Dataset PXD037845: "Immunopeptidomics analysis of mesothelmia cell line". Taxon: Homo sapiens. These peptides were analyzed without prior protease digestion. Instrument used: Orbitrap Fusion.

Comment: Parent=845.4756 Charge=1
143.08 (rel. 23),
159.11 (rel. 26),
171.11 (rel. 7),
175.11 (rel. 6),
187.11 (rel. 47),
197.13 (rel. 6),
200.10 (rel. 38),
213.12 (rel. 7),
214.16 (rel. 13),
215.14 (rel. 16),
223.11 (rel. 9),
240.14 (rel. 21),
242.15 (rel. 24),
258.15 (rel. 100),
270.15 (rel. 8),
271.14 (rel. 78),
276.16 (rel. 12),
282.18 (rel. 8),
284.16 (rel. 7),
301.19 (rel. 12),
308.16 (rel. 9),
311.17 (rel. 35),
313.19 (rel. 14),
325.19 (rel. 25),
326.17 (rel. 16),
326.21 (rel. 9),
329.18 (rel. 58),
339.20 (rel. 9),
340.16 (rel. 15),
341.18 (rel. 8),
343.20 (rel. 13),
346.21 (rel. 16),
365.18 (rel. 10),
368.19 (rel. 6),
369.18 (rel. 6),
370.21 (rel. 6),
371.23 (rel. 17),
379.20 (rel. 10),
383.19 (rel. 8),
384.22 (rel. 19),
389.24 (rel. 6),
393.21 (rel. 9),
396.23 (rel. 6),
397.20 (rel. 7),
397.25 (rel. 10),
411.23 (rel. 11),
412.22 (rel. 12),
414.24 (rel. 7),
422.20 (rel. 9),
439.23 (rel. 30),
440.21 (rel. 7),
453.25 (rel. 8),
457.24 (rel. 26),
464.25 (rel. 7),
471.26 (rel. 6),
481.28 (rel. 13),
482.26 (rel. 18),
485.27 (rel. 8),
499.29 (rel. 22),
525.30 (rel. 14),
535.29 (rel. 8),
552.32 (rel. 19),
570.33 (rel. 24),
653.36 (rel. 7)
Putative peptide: SVAAQLTGV
Match probability: 0.95
Alternatives: GISAQIVSA (0.05)
Mods: none
Theoretical neutral mass: 844.4654 Da
Explained intensity: 69%
Cleavages seen: 6 of 8
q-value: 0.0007
Protein: Zinc finger CCHC domain-containing protein 3 (ZCCHC3, Q9NUD5)
Protein's organism: Homo sapiens
Observed mass: 844.468 Da
Residues whose order the peaks leave open: S1-V2, G8-V9
What each peak is (first sequence):
143.08 (rel. 23) (int. AA),
159.11 (rel. 26) (a2),
171.11 (rel. 7) (int. VA),
175.11 (rel. 6) (y2),
187.11 (rel. 47) (b2),
197.13 (rel. 6) (int. LT-H2O),
200.10 (rel. 38) (int. AQ),
213.12 (rel. 7) (unassigned),
214.16 (rel. 13) (int. QL-CO),
215.14 (rel. 16) (int. LT),
223.11 (rel. 9) (unassigned),
240.14 (rel. 21) (unassigned),
242.15 (rel. 24) (int. QL),
258.15 (rel. 100) (b3),
270.15 (rel. 8) (unassigned),
271.14 (rel. 78) (int. AAQ),
276.16 (rel. 12) (y3),
282.18 (rel. 8) (unassigned),
284.16 (rel. 7) (unassigned),
301.19 (rel. 12) (a4),
308.16 (rel. 9) (unassigned),
311.17 (rel. 35) (b4-H2O),
313.19 (rel. 14) (int. AQL),
325.19 (rel. 25) (int. QLT-H2O),
326.17 (rel. 16) (unassigned),
326.21 (rel. 9) (unassigned),
329.18 (rel. 58) (b4),
339.20 (rel. 9) (unassigned),
340.16 (rel. 15) (unassigned),
341.18 (rel. 8) (unassigned),
343.20 (rel. 13) (int. QLT),
346.21 (rel. 16) (unassigned),
365.18 (rel. 10) (unassigned),
368.19 (rel. 6) (unassigned),
369.18 (rel. 6) (unassigned),
370.21 (rel. 6) (int. VAAQ),
371.23 (rel. 17) (y4-H2O),
379.20 (rel. 10) (unassigned),
383.19 (rel. 8) (unassigned),
384.22 (rel. 19) (int. AAQL),
389.24 (rel. 6) (y4),
393.21 (rel. 9) (unassigned),
396.23 (rel. 6) (unassigned),
397.20 (rel. 7) (unassigned),
397.25 (rel. 10) (unassigned),
411.23 (rel. 11) (unassigned),
412.22 (rel. 12) (unassigned),
414.24 (rel. 7) (int. AQLT),
422.20 (rel. 9) (unassigned),
439.23 (rel. 30) (b5-H2O),
440.21 (rel. 7) (b5-NH3),
453.25 (rel. 8) (unassigned),
457.24 (rel. 26) (b5),
464.25 (rel. 7) (unassigned),
471.26 (rel. 6) (unassigned),
481.28 (rel. 13) (unassigned),
482.26 (rel. 18) (unassigned),
485.27 (rel. 8) (unassigned),
499.29 (rel. 22) (y5-H2O),
525.30 (rel. 14) (unassigned),
535.29 (rel. 8) (unassigned),
552.32 (rel. 19) (b6-H2O),
570.33 (rel. 24) (b6),
653.36 (rel. 7) (b7-H2O)